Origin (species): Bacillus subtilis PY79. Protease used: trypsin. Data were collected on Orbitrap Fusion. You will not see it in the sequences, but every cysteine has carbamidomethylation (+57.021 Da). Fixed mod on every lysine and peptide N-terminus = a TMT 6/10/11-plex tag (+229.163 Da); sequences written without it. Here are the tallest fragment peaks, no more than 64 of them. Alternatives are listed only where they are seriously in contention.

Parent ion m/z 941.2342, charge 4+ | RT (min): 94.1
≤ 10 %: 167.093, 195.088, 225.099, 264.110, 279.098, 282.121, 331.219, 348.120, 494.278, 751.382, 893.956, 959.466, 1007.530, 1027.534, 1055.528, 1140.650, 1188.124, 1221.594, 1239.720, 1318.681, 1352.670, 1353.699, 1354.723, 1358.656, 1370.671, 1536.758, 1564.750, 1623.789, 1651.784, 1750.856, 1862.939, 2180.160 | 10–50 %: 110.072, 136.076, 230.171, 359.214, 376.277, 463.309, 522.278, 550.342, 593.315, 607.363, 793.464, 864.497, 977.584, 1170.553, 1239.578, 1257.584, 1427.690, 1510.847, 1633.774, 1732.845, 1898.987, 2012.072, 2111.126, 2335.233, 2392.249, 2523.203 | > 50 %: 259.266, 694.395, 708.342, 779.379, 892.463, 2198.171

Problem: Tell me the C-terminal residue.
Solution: That is lysine (K).

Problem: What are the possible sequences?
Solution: EYADALYDSLGHSVLICDRDVYIAVSGSSK, 0.99

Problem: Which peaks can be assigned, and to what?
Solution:
- 376.277: y1 +K
- 463.309: y2 +S
- 550.342: y3 +S
- 607.363: y4 +G
- 694.395: y5 +S
- 793.464: y6 +V
- 864.497: y7 +A
- 977.584: y8 +I
- 1140.650: y9 +Y
- 1239.720: y10 +V
- 1510.847: y12 +RD
- 1898.987: y15 +ICD
- 2012.072: y16 +L
- 2111.126: y17 +V
- 2198.171: y18 +S
- 2335.233: y19 +H
- 2392.249: y20 +G
- 359.214: b1 +E
- 522.278: b2 +Y
- 593.315: b3 +A
- 708.342: b4 +D
- 779.379: b5 +A
- 892.463: b6 +L
- 1055.528: b7 +Y
- 1170.553: b8 +D
- 1257.584: b9 +S
- 1370.671: b10 +L
- 1427.690: b11 +G
- 1564.750: b12 +H
- 1651.784: b13 +S
- 1750.856: b14 +V
- 2523.203: b20
- 2180.160: y18-H2O
- 1188.124: y20-NH3²⁺
- 1239.578: b9-H2O
- 1352.670: b10-H2O
- 1633.774: b13-H2O
- 1732.845: b14-H2O
- 331.219: a1
- 494.278: a2
- 751.382: a5
- 1027.534: a7
- 1536.758: a12
- 1623.789: a13
- 167.093: int(GH-CO)
- 195.088: int(GH)
- 225.099: int(HS)
- 264.110: int(GHS-H2O)
- 279.098: int(YD)
- 282.121: int(GHS)
- 110.072: imm(H)
- 136.076: imm(Y)
- 230.171: tag ion

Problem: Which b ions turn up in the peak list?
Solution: b1, b2, b3, b4, b5, b6, b7, b8, b9, b10, b11, b12, b13, b14 and b20.

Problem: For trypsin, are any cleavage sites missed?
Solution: n = 1; after R19.

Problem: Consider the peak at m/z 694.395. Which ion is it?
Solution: The signal at m/z 694.395 is annotated y5: the last 5 residues (SGSSK), charge 1+.